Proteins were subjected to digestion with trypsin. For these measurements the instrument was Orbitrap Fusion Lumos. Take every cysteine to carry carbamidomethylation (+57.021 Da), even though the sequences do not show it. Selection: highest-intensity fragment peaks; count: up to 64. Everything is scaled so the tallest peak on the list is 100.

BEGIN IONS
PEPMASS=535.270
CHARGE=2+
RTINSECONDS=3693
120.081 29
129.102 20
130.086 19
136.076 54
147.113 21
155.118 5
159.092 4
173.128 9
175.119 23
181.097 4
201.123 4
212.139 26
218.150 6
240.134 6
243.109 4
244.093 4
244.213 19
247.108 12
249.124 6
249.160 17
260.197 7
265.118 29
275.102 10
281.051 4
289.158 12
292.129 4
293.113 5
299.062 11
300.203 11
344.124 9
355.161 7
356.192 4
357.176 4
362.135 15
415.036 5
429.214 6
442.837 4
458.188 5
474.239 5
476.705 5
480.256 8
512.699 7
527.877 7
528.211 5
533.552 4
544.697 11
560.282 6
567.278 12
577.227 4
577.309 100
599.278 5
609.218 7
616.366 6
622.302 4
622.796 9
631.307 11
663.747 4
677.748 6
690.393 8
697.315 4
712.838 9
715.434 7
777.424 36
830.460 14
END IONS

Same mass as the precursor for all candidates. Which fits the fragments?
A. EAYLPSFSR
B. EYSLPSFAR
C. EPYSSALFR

Result: B, EYSLPSFAR.

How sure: 99%
Explained peaks:
y1: 175.119
y4: 480.256
y5: 577.309
y5^2+: 289.158
y6: 690.393
y7: 777.424
b2: 293.113
y5-17: 560.282
b2-18: 275.102
b3-18: 362.135
a2: 265.118
int. SL-28: 173.128
int. SL: 201.123
imm. F: 120.081
imm. Y: 136.076